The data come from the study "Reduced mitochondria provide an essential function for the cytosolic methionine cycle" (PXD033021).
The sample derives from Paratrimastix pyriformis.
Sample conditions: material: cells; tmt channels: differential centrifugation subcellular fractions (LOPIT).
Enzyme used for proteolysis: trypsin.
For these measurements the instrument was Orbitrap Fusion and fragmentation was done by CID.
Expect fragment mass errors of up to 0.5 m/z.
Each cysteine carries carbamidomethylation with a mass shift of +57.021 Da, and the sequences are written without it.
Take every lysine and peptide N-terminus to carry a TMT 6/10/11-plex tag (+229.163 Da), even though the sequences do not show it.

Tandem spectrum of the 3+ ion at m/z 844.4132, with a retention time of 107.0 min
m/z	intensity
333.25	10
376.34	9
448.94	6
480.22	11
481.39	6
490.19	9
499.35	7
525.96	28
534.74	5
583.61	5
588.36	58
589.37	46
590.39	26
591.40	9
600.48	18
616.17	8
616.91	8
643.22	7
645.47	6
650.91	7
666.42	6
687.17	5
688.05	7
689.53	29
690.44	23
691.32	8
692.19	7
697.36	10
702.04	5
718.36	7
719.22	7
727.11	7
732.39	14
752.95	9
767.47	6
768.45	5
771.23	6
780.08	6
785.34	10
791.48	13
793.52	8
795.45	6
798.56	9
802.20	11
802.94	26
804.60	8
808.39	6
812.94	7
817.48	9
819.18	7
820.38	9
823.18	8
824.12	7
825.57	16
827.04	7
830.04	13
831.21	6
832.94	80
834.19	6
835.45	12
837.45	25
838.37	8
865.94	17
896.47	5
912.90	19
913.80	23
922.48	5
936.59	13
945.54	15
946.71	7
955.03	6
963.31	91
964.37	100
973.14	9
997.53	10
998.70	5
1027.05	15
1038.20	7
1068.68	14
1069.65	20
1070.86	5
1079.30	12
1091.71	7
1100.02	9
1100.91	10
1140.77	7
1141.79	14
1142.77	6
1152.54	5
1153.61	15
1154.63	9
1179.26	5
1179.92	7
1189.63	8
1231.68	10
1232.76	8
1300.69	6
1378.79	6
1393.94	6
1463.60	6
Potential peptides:
1. VLGTPQATAYM[+15.9949]GCVGNDAFGTR	99%
Formula: C105[13C]4H172N29[15N]O35S2; Monoisotopic mass: 2530.2147 Da; Precursor mass error: +1.2 ppm; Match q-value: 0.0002; Protein: Adenosine kinase (PAPYR_5694, A0ABQ8UGW6); Precursor neutral mass: 2530.218 Da; Residues the ladder does not order: V1-T4, A7-T8, G12-C13, G15-N16, D17-A18, G20-T21
Peaks accounted for: y3 (333.25), y4 (480.22), b4 (600.48), y12++ (650.91), y6 (666.42), b5 (697.36), y13++ (732.39), b13++ (798.56), y8-NH3 (820.38), b6 (825.57), y8 (837.45), y8 13C (838.37), y9 (936.59), b8 (997.53), b8 13C (998.70), b9 (1068.68), b19++ (1100.02), y11 (1153.61), y11 13C (1154.63), b21++ (1179.26), b10 (1231.68), b10 13C (1232.76), y12 (1300.69), b11 (1378.79), y13 (1463.60)